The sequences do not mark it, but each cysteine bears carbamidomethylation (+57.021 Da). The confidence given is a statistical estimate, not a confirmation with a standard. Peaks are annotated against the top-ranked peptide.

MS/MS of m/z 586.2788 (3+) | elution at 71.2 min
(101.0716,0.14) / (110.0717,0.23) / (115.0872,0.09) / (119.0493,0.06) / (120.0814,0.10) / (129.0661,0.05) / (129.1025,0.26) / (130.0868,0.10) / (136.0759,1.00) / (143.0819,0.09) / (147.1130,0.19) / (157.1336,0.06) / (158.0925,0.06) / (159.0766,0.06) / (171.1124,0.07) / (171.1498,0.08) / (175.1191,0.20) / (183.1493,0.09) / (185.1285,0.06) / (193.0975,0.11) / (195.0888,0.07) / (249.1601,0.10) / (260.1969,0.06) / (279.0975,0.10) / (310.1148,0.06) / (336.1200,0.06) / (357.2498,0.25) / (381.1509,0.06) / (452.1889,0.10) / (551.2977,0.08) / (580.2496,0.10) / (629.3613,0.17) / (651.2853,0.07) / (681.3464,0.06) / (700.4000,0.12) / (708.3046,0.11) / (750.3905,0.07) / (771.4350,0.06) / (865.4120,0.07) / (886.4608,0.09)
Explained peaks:
| m/z | ion |
|---|---|
| 147.1130 | y1 |
| 260.1969 | y2 |
| 357.2498 | y3 |
| 629.3613 | y6 |
| 700.4000 | y7 |
| 771.4350 | y8 |
| 886.4608 | y9 |
| 195.0888 | b2 |
| 310.1148 | b3 |
| 381.1509 | b4 |
| 452.1889 | b5 |
| 580.2496 | b6 |
| 651.2853 | b7 |
| 708.3046 | b8 |
| 129.1025 | y1-H2O |
| 130.0868 | y1-NH3 |
| 115.0872 | AA-CO internal |
| 129.0661 | AG internal |
| 143.0819 | AA internal |
| 279.0975 | YD internal |
| 336.1200 | GYD internal |
| 101.0716 | imm Q |
| 110.0717 | imm H |
| 136.0759 | imm Y |
Leading candidate: GHDAAQAGYDAAGSQPLK (confidence 99%)
PTMs: none; Precursor error: -1.7 ppm; Backbone bonds with an ion: 14 of 17; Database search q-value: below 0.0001; Neutral mass: 1755.815 Da; Residues whose order the peaks leave open: G1-H2, G13-Q15

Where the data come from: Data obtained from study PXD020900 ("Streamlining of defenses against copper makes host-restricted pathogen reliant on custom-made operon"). The origin of the sample is Bordetella bronchiseptica. Experimental condition: material: cells; medium: Stainer-Scholte medium. Digestion was done with trypsin. What were the spectra measured on? Q Exactive.